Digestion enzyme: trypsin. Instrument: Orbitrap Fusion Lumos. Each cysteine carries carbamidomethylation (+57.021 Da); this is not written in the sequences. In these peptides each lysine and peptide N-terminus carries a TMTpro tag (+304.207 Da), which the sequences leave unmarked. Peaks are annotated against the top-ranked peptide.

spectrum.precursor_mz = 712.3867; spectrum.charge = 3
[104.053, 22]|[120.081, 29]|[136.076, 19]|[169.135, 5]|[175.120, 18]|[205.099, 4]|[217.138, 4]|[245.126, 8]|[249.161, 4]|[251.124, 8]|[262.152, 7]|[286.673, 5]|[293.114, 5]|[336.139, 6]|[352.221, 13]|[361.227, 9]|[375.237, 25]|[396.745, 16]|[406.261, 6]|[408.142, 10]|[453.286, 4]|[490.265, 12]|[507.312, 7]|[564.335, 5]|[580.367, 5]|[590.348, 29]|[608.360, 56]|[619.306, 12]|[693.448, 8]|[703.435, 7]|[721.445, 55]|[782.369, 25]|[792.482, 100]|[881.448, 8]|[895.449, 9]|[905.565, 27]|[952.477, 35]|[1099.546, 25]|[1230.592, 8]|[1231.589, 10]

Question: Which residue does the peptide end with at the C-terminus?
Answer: Arginine (R).

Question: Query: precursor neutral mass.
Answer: That works out to 2134.138 Da: (m/z − 1.00728) × 3.

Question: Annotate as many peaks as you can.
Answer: 175.120 -> y1, 262.152 -> y2, 375.237 -> y3, 490.265 -> y4, 619.306 -> y5, 782.369 -> y6, 895.449 -> y7, 952.477 -> y8, 1099.546 -> y9, 1230.592 -> y10, 406.261 -> b1, 507.312 -> b2, 608.360 -> b3, 721.445 -> b4, 792.482 -> b5, 905.565 -> b6, 245.126 -> y2-NH3, 590.348 -> b3-H2O, 703.435 -> b4-H2O, 580.367 -> a3, 693.448 -> a4, 205.099 -> FG internal, 293.114 -> YE internal, 336.139 -> MFG internal, 408.142 -> YED internal, 104.053 -> imm M, 120.081 -> imm F, 136.076 -> imm Y, 1231.589 -> y10 iso1

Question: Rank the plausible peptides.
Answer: TTTLALMFGLYEDLSR
P(correct): 99%

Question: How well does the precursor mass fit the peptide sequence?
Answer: The error is +3.6 ppm, given a calculated m/z of 712.3841.

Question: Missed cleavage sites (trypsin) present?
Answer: Missed cleavages: none.